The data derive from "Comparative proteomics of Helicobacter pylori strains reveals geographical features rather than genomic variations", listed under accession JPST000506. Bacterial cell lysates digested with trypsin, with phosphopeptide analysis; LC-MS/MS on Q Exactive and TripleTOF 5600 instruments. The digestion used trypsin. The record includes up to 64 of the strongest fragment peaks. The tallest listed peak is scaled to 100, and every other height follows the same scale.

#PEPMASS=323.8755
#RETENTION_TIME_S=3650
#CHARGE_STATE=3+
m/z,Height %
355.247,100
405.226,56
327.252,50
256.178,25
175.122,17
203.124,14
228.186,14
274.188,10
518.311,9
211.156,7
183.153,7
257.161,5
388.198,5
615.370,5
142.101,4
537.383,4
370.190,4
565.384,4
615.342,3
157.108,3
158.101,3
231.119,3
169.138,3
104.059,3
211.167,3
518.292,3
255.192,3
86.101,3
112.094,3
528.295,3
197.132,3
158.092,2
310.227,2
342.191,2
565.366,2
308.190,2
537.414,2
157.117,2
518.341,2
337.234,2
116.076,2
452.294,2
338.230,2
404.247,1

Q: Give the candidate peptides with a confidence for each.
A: RVVPIMVR (prob. 0.99)

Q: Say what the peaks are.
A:
* 355.25 = b3
* 405.23 = y3
* 327.25 = a3
* 256.18 = b2
* 175.12 = y1
* 203.12 = int MV-CO
* 228.19 = a2
* 274.19 = y2
* 518.31 = y4
* 257.16 = y2-NH3
* 388.20 = y3-NH3
* 615.37 = y5
* 565.38 = b5
* 157.11 = y1-H2O
* 231.12 = int MV
* 158.09 = y1-NH3
* 308.19 = y5++
* 337.23 = b3-H2O
* 452.29 = b4

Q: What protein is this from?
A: Ribonucleoside-diphosphate reductase subunit alpha (nrdA, P55982, Helicobacter pylori), residues 515 to 522.

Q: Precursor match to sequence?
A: With a calculated m/z of 323.8724, the error comes to +9.6 ppm.

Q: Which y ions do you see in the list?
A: y1, y2, y3, y4 and y5.

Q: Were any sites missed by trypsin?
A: Count: 1. Location: after R1.